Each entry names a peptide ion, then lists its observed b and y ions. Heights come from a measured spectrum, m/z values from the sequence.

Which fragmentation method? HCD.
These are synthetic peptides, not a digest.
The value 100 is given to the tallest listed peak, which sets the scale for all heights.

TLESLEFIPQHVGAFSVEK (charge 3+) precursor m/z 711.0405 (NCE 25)
147.1128 , 2 = y1 / 215.1390 , 71 = b2 / 276.1554 , 3 = y2 / 344.1816 , 19 = b3
431.2137 , 10 = b4 / 462.2558 , 3 = y4 / 487.2587 , 3 = y9(2+) / 544.2977 , 6 = b5
599.8144 , 100 = y11(2+) / 609.3243 , 1 = y5 / 656.3564 , 24 = y12(2+) / 673.3403 , 7 = b6
680.3614 , 1 = y6 / 729.8906 , 31 = y13(2+) / 737.3828 , 12 = y7 / 794.4119 , 51 = y14(2+)
820.4087 , 4 = b7 / 836.4512 , 5 = y8 / 850.9540 , 21 = y15(2+) / 894.4700 , 51 = y16(2+)
928.4831 , 1 = b17(2+) / 933.4928 , 3 = b8 / 958.9913 , 100 = y17(2+) / 973.5101 , 5 = y9
1015.5333 , 1 = y18(2+) / 1198.6215 , 32 = y11 / 1311.7056 , 3 = y12

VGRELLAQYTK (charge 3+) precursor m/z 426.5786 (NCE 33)
147.1128 , 52 = y1 / 157.0972 , 5 = b2 / 221.6241 , 3 = b4(2+) / 248.1605 , 43 = y2
270.1448 , 4 = y4(2+) / 278.1661 , 7 = b5(2+) / 305.6634 , 5 = y5(2+) / 313.1983 , 9 = b3
411.2238 , 62 = y3 / 442.2408 , 24 = b4 / 539.2824 , 31 = y4 / 555.3250 , 100 = b5
561.3193 , 3 = y9(2+) / 589.8300 , 88 = y10(2+) / 610.3195 , 91 = y5 / 668.4090 , 36 = b6
723.4036 , 15 = y6 / 739.4461 , 14 = b7 / 867.5047 , 3 = b8

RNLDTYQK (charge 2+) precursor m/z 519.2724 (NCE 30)
147.1128 , 55 = y1 / 275.1714 , 19 = y2 / 382.1903 , 5 = b6(2+) / 384.2354 , 4 = b3
438.2347 , 9 = y3 / 499.2623 , 77 = b4 / 539.2824 , 32 = y4 / 600.3100 , 79 = b5
763.3734 , 100 = b6 / 881.4363 , 4 = y7 / 891.4319 , 68 = b7

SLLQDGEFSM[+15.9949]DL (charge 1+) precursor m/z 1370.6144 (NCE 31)
201.1234 , 100 = b2 / 247.1288 , 10 = y2 / 314.2074 , 57 = b3 / 394.1642 , 78 = y3
442.2660 , 20 = b4 / 481.1963 , 55 = y4 / 557.2930 , 23 = b5 / 614.3144 , 9 = b6
628.2647 , 43 = y5 / 743.3570 , 30 = b7 / 890.4254 , 14 = b8

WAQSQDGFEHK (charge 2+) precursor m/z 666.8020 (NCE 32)
147.1128 , 14 = y1 / 258.1237 , 42 = b2 / 284.1717 , 49 = y2 / 386.1823 , 24 = b3
413.2143 , 12 = y3 / 430.6985 , 2 = y7(2+) / 473.2143 , 5 = b4 / 474.2145 , 6 = y8(2+)
538.2438 , 13 = y9(2+) / 560.2827 , 6 = y4 / 573.7623 , 17 = y10(2+) / 601.2729 , 1 = b5
617.3042 , 54 = y5 / 716.2998 , 2 = b6 / 732.3311 , 33 = y6 / 773.3213 , 3 = b7
860.3897 , 16 = y7 / 947.4218 , 100 = y8 / 1075.4803 , 32 = y9 / 1146.5175 , 49 = y10
1186.4912 , 3 = b10

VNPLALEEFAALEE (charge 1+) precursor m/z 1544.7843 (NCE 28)
214.1186 , 8 = b2 / 277.1030 , 1 = y2 / 311.1714 , 6 = b3 / 390.1871 , 3 = y3
424.2554 , 17 = b4 / 461.2242 , 4 = y4 / 495.2926 , 47 = b5 / 608.3766 , 53 = b6
679.3297 , 3 = y6 / 737.4192 , 53 = b7 / 866.4618 , 79 = b8 / 1013.5302 , 83 = b9
1050.4990 , 2 = y9 / 1084.5674 , 100 = b10 / 1155.6045 , 83 = b11 / 1268.6885 , 13 = b12
1331.6730 , 5 = y12 / 1397.7311 , 4 = b13

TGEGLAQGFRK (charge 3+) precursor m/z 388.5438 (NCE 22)
147.1128 , 9 = y1 / 159.0764 , 22 = b2 / 254.1555 , 2 = y4(2+) / 288.1190 , 4 = b3
318.1848 , 2 = y5(2+) / 353.7034 , 9 = y6(2+) / 438.7561 , 49 = y8(2+) / 503.2774 , 54 = y9(2+)
507.3038 , 11 = y4 / 531.7881 , 100 = y10(2+) / 635.3624 , 6 = y5 / 706.3995 , 5 = y6

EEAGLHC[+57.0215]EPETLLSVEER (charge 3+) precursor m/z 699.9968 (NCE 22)
259.0925 , 5 = b2 / 304.1616 , 5 = y2 / 366.6980 , 8 = y6(2+) / 423.2400 , 4 = y7(2+)
433.2041 , 15 = y3 / 463.6873 , 1 = b8(2+) / 473.7638 , 6 = y8(2+) / 512.2136 , 1 = b9(2+)
532.2725 , 24 = y4 / 576.7349 , 9 = b10(2+) / 586.8115 , 14 = y10(2+) / 619.3046 , 100 = y5
627.2588 , 31 = b11(2+) / 683.8008 , 37 = b12(2+) / 731.3481 , 11 = y12(2+) / 732.3887 , 73 = y6
740.3428 , 22 = b13(2+) / 783.8589 , 8 = b14(2+) / 799.8776 , 2 = y13(2+) / 845.4727 , 17 = y7
856.4196 , 1 = y14(2+) / 884.9304 , 4 = y15(2+) / 897.9144 , 1 = b16(2+) / 920.4489 , 13 = y16(2+)
926.3672 , 10 = b8 / 946.5204 , 14 = y8 / 1075.5630 , 1 = y9 / 1152.4626 , 7 = b10
1172.6157 , 3 = y10 / 1253.5103 , 7 = b11 / 1366.5944 , 6 = b12

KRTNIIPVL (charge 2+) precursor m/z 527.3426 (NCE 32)
132.1019 , 7 = y1 / 231.1703 , 8 = y2 / 250.6506 , 1 = b4(2+) / 285.2033 , 1 = b2
307.1927 , 6 = b5(2+) / 328.2231 , 58 = y3 / 363.7347 , 9 = b6(2+) / 386.2510 , 1 = b3
412.2610 , 17 = b7(2+) / 441.3072 , 2 = y4 / 461.7953 , 7 = b8(2+) / 500.2939 , 3 = b4
613.3780 , 29 = b5 / 668.4341 , 1 = y6 / 726.4621 , 100 = b6 / 823.5148 , 1 = b7
922.5833 , 6 = b8 / 925.5829 , 1 = y8

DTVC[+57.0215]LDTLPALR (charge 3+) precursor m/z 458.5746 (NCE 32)
175.1190 , 10 = y1 / 217.0819 , 18 = b2 / 228.6501 , 19 = y4(2+) / 288.2030 , 4 = y2
316.1503 , 1 = b3 / 359.2401 , 14 = y3 / 456.2929 , 100 = y4 / 476.1810 , 2 = b4
569.3770 , 1 = y5 / 589.2650 , 1 = b5 / 670.4246 , 1 = y6 / 785.4516 , 1 = y7
898.5356 , 1 = y8

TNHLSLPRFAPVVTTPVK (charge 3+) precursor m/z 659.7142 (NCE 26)
147.1128 , 17 = y1 / 216.0979 , 11 = b2 / 246.1812 , 2 = y2 / 343.2340 , 32 = y3
353.1568 , 47 = b3 / 420.7631 , 5 = y8(2+) / 444.2816 , 4 = y4 / 460.2591 , 4 = b8(2+)
466.2408 , 23 = b4 / 545.3293 , 2 = y5 / 553.2729 , 5 = b5 / 569.3118 , 20 = b10(2+)
644.3978 , 3 = y6 / 656.3928 , 20 = y12(2+) / 666.3569 , 4 = b6 / 667.3724 , 9 = b12(2+)
712.9348 , 11 = y13(2+) / 716.9066 , 8 = b13(2+) / 756.4509 , 100 = y14(2+) / 767.4304 , 7 = b14(2+)
812.9929 , 81 = y15(2+) / 817.9543 , 5 = b15(2+) / 840.5189 , 12 = y8 / 881.5223 , 42 = y16(2+)
916.0149 , 2 = b17(2+) / 1058.6245 , 2 = y10 / 1137.6163 , 4 = b10

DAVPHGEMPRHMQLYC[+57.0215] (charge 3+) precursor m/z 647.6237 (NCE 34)
179.0485 , 100 = y1 / 187.0713 , 37 = b2 / 286.1397 , 8 = b3 / 342.1118 , 32 = y2
383.1925 , 1 = b4 / 455.1959 , 2 = y3 / 520.2514 , 3 = b5 / 545.7585 , 3 = b10(2+)
552.7575 , 13 = y8(2+) / 614.2880 , 12 = b11(2+) / 679.8082 , 6 = b12(2+) / 706.3155 , 2 = b7
711.3098 , 1 = y11(2+) / 743.8375 , 22 = b13(2+) / 779.8392 , 7 = y12(2+) / 800.3796 , 7 = b14(2+)
828.3656 , 6 = y13(2+) / 837.3560 , 1 = b8 / 881.9113 , 1 = b15(2+) / 1104.5077 , 3 = y8
1227.5687 , 1 = b11 / 1235.5482 , 1 = y9 / 1421.6123 , 3 = y11

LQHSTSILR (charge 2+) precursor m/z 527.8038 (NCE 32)
175.1190 , 11 = y1 / 242.1499 , 17 = b2 / 288.2030 , 2 = y2 / 379.2088 , 15 = b3
401.2871 , 2 = y3 / 407.2325 , 100 = y7(2+) / 466.2408 , 2 = b4 / 471.2618 , 5 = y8(2+)
488.3191 , 7 = y4 / 589.3668 , 19 = y5 / 676.3988 , 61 = y6 / 767.4046 , 2 = b7
813.4577 , 76 = y7 / 880.4887 , 1 = b8 / 941.5163 , 2 = y8